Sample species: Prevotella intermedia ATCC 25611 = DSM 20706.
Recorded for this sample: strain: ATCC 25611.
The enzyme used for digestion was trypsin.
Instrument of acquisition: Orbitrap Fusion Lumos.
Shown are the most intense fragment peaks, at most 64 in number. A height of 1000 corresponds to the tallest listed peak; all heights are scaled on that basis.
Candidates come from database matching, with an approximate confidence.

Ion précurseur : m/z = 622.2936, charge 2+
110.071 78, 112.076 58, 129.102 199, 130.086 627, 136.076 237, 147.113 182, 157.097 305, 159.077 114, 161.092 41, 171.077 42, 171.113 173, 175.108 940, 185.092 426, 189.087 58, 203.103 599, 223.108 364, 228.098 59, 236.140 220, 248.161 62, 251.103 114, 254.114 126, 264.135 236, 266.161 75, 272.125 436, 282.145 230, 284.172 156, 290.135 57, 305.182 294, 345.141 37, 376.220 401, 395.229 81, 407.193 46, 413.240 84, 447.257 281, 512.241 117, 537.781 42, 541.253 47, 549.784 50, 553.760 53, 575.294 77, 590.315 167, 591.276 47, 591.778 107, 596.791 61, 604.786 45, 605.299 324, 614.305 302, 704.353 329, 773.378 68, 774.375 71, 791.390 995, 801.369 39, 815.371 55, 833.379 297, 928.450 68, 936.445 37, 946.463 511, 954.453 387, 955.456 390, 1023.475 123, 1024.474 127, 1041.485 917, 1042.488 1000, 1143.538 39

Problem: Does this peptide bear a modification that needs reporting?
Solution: Yes - methylation on E7.

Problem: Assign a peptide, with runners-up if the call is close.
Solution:
* TTSYSNE(me)AAGTK, 0.90

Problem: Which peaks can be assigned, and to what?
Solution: 147.113 -> y1, 248.161 -> y2, 305.182 -> y3, 376.220 -> y4, 447.257 -> y5, 590.315 -> y6, 704.353 -> y7, 791.390 -> y8, 954.453 -> y9, 1041.485 -> y10, 203.103 -> b2, 290.135 -> b3, 129.102 -> y1-18, 130.086 -> y1-17, 773.378 -> y8-18, 936.445 -> y9-18, 1023.475 -> y10-18, 512.241 -> y10-18^2, 185.092 -> b2-18, 272.125 -> b3-18, 175.108 -> a2, 159.077 -> GT internal, 161.092 -> TS-28 internal, 171.077 -> TS-18 internal, 189.087 -> TS internal, 223.108 -> SY-28 internal, 251.103 -> SY internal, 345.141 -> SNE(me) internal, 136.076 -> imm(Y), 955.456 -> y9 13C, 1024.474 -> y10-18 13C, 1042.488 -> y10 13C